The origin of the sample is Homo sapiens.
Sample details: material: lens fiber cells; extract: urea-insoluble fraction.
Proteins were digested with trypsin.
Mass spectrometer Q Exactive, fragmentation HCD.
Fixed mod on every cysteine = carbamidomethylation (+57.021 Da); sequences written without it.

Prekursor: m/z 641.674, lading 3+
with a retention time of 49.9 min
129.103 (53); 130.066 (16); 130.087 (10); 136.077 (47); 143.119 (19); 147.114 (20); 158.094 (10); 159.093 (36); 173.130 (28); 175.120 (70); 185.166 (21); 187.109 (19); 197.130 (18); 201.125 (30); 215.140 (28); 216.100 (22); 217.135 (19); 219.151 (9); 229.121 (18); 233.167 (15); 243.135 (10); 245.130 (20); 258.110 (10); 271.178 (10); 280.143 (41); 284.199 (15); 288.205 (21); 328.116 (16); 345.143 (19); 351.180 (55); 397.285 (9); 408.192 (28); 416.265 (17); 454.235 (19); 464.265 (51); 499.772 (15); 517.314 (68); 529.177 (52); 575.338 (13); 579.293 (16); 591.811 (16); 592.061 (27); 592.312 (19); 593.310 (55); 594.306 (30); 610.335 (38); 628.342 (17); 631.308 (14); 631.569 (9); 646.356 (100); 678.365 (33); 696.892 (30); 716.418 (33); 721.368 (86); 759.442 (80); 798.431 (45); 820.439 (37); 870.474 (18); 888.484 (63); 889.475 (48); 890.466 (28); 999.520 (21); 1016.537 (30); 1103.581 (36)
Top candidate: [+43.0058]-VHALEQVSQELETQLR - fairly confident, 90%
Modifications: carbamylation on the N-terminus
Cleavages seen: 14 of 15
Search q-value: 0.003
Precursor neutral mass: 1922.000 Da
Peak assignments: 175.120 is y1+, 288.205 is y2+, 416.265 is y3+, 517.314 is y4+, 646.356 is y5+, 759.442 is y6+, 888.484 is y7+, 1016.537 is y8+, 1103.581 is y9+, 280.143 is b2+, 351.180 is b3+, 464.265 is b4+, 593.310 is b5+, 721.368 is b6+, 820.439 is b7+, 454.235 is b8++, 158.094 is y1-NH3+, 271.178 is y2-NH3+, 628.342 is y5-H2O+, 870.474 is y7-H2O+, 999.520 is y8-NH3+, 499.772 is y8-H2O++, 187.109 is internal VS, 215.140 is internal LE-CO, 216.100 is internal SQ, 243.135 is internal LE, 258.110 is internal EQ, 345.143 is internal SQE